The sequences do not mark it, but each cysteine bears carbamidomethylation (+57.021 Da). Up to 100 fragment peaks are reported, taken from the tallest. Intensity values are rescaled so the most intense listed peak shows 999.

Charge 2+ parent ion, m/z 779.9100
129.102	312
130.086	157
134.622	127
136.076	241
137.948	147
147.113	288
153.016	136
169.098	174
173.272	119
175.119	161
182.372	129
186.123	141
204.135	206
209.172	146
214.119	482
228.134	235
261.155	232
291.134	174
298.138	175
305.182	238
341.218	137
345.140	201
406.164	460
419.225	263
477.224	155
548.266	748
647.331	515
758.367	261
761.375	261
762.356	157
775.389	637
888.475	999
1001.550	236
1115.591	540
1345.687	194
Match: VNTENLLQVENTGK, probability 0.99
Modifications: none
Formula: C65H111N19O25
Theoretical neutral mass: 1557.7999 Da
Mass error: +3.6 ppm
Bonds covered: 11 of 13
Precursor neutral mass: 1557.805 Da
Annotation: 129.102: y1-H2O | 130.086: y1-NH3 | 147.113: y1 | 186.123: a2 | 204.135: y2 | 214.119: b2 | 228.134: int(NL) | 298.138: b3-NH3 | 305.182: y3 | 341.218: int(NLL) | 345.140: int(NTE) | 419.225: y4 | 548.266: y5 | 647.331: y6 | 758.367: y7-NH3 | 775.389: y7 | 888.475: y8 | 1001.550: y9 | 1115.591: y10 | 1345.687: y12

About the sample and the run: Sample from Homo sapiens. The digest was prepared with trypsin. Which instrument? Q Exactive HF.